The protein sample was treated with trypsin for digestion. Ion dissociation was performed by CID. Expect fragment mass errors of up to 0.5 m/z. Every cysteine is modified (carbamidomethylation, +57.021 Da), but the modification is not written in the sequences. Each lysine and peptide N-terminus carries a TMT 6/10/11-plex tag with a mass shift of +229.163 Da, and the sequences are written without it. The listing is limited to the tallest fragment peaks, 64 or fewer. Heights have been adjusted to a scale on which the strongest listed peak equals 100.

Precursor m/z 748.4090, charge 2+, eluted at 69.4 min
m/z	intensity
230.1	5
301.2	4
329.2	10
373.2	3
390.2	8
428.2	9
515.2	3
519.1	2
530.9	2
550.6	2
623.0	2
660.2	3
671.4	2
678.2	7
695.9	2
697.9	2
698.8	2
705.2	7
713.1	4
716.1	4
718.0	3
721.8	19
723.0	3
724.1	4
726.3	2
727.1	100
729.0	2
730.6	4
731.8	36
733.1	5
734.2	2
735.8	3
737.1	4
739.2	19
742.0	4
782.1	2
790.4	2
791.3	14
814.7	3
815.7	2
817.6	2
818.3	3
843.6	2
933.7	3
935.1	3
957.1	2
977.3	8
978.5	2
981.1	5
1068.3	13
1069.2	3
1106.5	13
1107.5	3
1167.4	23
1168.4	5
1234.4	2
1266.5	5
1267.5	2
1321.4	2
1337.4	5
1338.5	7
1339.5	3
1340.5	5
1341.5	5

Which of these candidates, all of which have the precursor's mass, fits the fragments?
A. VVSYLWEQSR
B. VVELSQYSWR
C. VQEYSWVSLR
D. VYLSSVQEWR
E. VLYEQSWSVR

Selected: A, VVSYLWEQSR. The b and y ion matches total 16 for A, 6 for B, 4 for C, 3 for D and 4 for E.

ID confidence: 0.99
Marked peaks: 1167.4 is y9 | 739.2 is precursor-H2O^2 | 791.3 is b5 | 1068.3 is y8 | 1106.5 is b7 | 329.2 is b1 | 428.2 is b2 | 977.3 is b6 | 390.2 is y3 | 705.2 is y5 | 678.2 is b4 | 1168.4 is y9+i | 301.2 is a1 | 515.2 is b3 | 818.3 is y6 | 660.2 is b4-H2O | 1107.5 is b7+i | 1069.2 is y8+i | 373.2 is y3-NH3 | 1234.4 is b8 | 519.1 is y4 | 978.5 is b6+i